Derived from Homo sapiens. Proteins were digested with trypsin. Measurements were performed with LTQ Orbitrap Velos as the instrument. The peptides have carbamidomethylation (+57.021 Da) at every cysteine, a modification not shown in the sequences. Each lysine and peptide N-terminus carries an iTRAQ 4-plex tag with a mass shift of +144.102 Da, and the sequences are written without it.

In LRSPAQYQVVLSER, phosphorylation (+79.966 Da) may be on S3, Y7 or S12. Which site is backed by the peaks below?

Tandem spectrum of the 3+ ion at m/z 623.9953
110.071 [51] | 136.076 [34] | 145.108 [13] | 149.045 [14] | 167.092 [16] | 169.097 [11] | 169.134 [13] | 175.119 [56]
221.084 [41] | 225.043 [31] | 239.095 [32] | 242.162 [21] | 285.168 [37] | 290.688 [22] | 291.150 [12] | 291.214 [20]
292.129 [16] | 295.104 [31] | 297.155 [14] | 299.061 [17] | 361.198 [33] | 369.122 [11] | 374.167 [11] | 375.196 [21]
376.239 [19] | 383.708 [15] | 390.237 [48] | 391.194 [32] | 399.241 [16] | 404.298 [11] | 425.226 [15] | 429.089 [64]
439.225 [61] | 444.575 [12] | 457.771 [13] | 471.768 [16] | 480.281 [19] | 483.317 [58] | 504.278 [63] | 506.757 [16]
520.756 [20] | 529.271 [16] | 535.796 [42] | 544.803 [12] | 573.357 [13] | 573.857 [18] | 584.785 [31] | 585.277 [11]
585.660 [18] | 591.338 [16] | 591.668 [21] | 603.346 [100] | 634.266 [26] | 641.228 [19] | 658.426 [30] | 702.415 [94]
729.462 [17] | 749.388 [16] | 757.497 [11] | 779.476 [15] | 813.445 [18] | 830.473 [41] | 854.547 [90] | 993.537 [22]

The site that agrees with b5²⁺ at 375.196, b6²⁺ at 439.225 and y8 at 993.537 is S3 and not Y7. There is a fit between y4 at 504.278, y5 at 603.346 and y6 at 702.415 and S3, and none between y4 at 504.278, y5 at 603.346 and y6 at 702.415 and S12. S3 carries the modification: LRS(+79.97)PAQYQVVLSER.

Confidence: confident
Assignments: 136.076 is immonium Y | 145.108 is intact tag | 169.097 is internal-PA | 175.119 is y1 | 242.162 is b3-H3PO4²⁺ | 290.688 is b4-H3PO4²⁺ | 291.150 is b3²⁺ | 292.129 is internal-QY | 297.155 is internal-PAQ | 374.167 is y3-NH3 | 375.196 is b5²⁺ | 390.237 is b6-H3PO4²⁺ | 391.194 is y3 | 439.225 is b6²⁺ | 471.768 is b7-H3PO4²⁺ | 483.317 is b3-H3PO4 | 504.278 is y4 | 520.756 is b7²⁺ | 535.796 is b8-H3PO4²⁺ | 584.785 is b8²⁺ | 585.277 is b8²⁺ 13C | 591.338 is precursor-H3PO4³⁺ | 591.668 is precursor-H3PO4³⁺ 13C | 603.346 is y5 | 702.415 is y6 | 749.388 is b5 | 813.445 is y7-NH3 | 830.473 is y7 | 993.537 is y8